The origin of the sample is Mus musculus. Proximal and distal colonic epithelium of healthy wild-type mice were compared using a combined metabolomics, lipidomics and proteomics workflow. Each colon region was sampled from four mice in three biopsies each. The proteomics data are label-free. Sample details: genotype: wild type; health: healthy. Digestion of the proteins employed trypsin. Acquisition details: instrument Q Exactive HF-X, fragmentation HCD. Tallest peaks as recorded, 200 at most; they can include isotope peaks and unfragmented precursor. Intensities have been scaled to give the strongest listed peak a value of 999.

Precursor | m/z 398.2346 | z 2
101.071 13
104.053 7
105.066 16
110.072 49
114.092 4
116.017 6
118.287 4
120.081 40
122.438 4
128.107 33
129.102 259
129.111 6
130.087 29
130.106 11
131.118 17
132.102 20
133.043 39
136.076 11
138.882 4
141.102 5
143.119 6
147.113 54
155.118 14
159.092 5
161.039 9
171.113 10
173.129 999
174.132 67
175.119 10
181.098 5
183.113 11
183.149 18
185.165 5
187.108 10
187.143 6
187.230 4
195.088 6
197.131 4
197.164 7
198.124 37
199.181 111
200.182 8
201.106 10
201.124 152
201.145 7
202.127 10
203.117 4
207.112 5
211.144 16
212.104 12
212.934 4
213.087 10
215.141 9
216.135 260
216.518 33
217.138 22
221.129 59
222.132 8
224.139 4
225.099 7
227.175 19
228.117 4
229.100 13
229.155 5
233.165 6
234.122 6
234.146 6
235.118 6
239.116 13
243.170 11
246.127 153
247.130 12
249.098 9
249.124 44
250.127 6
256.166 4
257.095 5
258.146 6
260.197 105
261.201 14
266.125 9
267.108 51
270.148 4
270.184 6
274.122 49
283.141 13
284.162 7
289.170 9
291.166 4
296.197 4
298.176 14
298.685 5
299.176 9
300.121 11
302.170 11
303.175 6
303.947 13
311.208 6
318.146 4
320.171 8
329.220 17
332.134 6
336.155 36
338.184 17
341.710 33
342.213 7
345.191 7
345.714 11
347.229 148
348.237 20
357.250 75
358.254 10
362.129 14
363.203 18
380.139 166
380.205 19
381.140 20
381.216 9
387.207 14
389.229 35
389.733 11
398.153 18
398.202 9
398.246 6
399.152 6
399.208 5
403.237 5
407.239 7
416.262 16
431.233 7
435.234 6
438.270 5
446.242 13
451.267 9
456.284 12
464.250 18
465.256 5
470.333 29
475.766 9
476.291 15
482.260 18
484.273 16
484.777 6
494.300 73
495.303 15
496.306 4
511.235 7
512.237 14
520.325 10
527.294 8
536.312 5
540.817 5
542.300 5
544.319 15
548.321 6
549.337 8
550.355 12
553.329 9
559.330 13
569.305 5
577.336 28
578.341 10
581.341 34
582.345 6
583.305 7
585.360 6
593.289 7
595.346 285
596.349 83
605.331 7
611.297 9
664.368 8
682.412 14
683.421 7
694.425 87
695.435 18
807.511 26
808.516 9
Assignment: SITFSKL (confidence 0.90)
Monoisotopic mass: 794.4538 Da; Share of listed intensity explained: 54%; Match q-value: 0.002; Source protein: Delta(3,5)-Delta(2,4)-dienoyl-CoA isomerase, mitochondrial (Ech1, O35459); Protein positions: 321-327; Organism: Mus musculus; Observed mass: 794.455 Da; Stretches of unproven order: S1-I2
Ions assigned: 173.129 (a2); 595.346 (y5); 216.135 (internal SK); 201.124 (b2); 347.229 (y3); 260.197 (y2); 596.349 (y5 isotope); 494.300 (y4); 174.132 (a2 isotope); 221.129 (internal TF-CO); 249.124 (internal TF); 120.081 (imm(F)); 198.124 (internal SK-H2O); 336.155 (internal TFS); 389.229 (precursor-H2O^2+); 577.336 (y5-H2O); 217.138 (internal SK isotope); 132.102 (y1); 464.250 (internal TFSK); 363.203 (internal FSK); 329.220 (y3-H2O); 495.303 (y4 isotope); 476.291 (y4-H2O); 261.201 (y2 isotope); 298.176 (y5^2+); 243.170 (y2-NH3); 389.733 (precursor-H2O^2+ isotope); 302.170 (b3); 345.714 (y6-H2O^2+); 183.113 (b2-H2O); 578.341 (y5-H2O isotope); 202.127 (b2 isotope); 289.170 (y5-H2O^2+); 215.141 (internal IT); 664.368 (b6); 222.132 (internal TF-CO isotope); 284.162 (b3-H2O); 431.233 (b4-H2O); 345.191 (internal FSK-H2O); 250.127 (internal TF isotope); 187.143 (internal IT-CO); 465.256 (internal TFSK isotope); 114.092 (y1-H2O); 496.306 (y4 2nd isotope); 318.146 (internal TFS-H2O); 197.131 (internal IT-H2O)